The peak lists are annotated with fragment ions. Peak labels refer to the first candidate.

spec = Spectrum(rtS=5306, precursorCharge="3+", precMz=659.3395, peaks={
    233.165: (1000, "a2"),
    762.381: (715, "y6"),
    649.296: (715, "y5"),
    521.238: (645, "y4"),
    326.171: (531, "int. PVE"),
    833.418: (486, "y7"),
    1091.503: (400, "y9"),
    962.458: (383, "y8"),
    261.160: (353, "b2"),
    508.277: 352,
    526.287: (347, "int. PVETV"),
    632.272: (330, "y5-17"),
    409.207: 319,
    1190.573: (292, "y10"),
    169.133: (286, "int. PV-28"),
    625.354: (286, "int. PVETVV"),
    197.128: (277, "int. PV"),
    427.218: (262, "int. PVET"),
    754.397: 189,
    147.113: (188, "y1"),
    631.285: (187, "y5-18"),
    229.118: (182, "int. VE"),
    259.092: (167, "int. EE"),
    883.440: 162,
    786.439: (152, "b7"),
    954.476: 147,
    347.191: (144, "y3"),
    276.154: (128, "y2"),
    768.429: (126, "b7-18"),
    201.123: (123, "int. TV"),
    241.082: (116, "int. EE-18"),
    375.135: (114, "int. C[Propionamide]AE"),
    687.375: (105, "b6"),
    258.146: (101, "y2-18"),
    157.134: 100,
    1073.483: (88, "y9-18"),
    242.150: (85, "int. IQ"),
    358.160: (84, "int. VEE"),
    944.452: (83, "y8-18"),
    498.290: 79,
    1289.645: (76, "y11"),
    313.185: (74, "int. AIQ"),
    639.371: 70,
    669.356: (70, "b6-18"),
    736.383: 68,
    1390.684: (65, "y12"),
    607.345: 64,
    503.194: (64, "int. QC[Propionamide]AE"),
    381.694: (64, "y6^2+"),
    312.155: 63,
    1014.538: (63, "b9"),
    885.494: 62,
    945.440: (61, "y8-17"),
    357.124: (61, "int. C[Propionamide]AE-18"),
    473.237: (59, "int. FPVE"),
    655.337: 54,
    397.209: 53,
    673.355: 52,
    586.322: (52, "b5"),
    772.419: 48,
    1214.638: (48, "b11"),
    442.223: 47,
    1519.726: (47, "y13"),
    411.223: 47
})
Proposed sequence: IFPVETVVEEAIQC[Propionamide]AEK - very strong
PTMs: propionamide on C14 | Chemical formula: C88H142N20O29S | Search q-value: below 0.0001

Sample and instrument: Sample: Bos taurus. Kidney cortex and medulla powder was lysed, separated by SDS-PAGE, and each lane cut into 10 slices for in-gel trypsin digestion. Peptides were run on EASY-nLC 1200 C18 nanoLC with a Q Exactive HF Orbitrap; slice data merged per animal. Sample conditions: strain: German Holstein; material: kidney cortex and medulla; medium: total mixed ration, 15% crude protein. The peptides come from proteins digested with trypsin. Acquisition was done on Q Exactive HF.